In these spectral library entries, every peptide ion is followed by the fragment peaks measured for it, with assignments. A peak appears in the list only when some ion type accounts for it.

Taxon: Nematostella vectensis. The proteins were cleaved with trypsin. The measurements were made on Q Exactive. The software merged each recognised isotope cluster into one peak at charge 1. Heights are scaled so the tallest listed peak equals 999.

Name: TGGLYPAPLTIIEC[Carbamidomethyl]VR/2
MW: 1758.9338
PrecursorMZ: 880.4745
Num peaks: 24
136.076 179 Imm-Y
175.119 32 y1
197.129 40 internal LT-H2O
215.139 75 internal LT
216.098 162 b3
228.134 26 internal GGL
243.134 112 internal IE
301.187 183 a4
311.171 32 b4-H2O
329.182 164 b4
332.160 26 internal YPA
334.176 38 internal GLY
464.250 114 a5
474.235 83 b5-H2O
492.245 83 b5
545.251 35 y4-H2O
571.284 26 b6-H2O
676.350 34 y5
789.430 27 y6
890.472 58 y7
1100.613 401 y9
1171.662 41 y10
1268.708 999 y11
1431.764 195 y12
Posterior probability: 99%

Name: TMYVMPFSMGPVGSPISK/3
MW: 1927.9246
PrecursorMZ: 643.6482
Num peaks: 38
136.076 372 Imm-Y
147.113 33 y1
155.082 147 internal GP
157.097 356 internal VG
169.134 158 internal PV-CO
173.129 33 internal IS-CO
183.149 68 internal PI-CO
197.128 64 internal PV
201.124 55 internal IS
205.100 285 a2
211.144 58 internal PI
216.134 29 y2-H2O
217.134 123 internal PF-CO
233.095 249 b2
234.145 186 y2
235.143 121 internal YV-CO
245.129 81 internal PF
263.139 113 internal YV
314.152 146 internal PFS-H2O
332.161 134 internal PFS
341.181 60 internal PVGS
394.180 59 internal MYV
396.159 226 b3
421.244 69 y9++
444.282 333 y4
463.201 34 internal MPFS
495.227 169 b4
531.317 94 y5
588.335 680 y6
626.269 138 b5
687.404 171 y7
784.456 999 y8
823.473 30 y9-H2O
841.477 523 y9
972.512 80 y10
1059.550 173 y11
1285.659 81 y13-H2O
1303.673 220 y13
Posterior probability: 99%